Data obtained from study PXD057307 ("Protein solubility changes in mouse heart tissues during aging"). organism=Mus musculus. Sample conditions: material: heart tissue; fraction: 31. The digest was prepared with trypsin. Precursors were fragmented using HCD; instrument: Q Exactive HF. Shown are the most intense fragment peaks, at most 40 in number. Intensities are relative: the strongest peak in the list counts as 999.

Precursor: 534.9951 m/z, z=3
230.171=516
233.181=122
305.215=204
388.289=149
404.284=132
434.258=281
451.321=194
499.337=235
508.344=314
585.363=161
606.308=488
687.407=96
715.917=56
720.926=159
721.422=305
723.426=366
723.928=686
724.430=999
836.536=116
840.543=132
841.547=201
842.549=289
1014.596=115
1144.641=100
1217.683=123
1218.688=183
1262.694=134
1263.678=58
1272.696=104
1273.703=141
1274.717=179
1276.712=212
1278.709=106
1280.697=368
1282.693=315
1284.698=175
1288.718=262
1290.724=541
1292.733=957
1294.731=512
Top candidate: (tmtpro)-EGDGK(tmtpro)GK(tmtpro)
Assignment confidence: probable
Molecular formula: C51[13C]21H122N12[15N]6O21; Monoisotopic mass: 1601.9559 Da; Error: +4.7 ppm; Bonds covered: 4 of 6; Protein: Succinyl-CoA:3-ketoacid coenzyme A transferase 1, mitochondrial (Oxct1, Q9D0K2); Residues: 287-293; Measured neutral mass: 1601.963 Da; Order not fixed by the main ion series: G2-D3, G4-K5
Identified fragments: 451.321 (y1+), 508.344 (y2+), 499.337 (y4++), 585.363 (y6++), 434.258 (b1+), 606.308 (b3+), 305.215 (whole tag)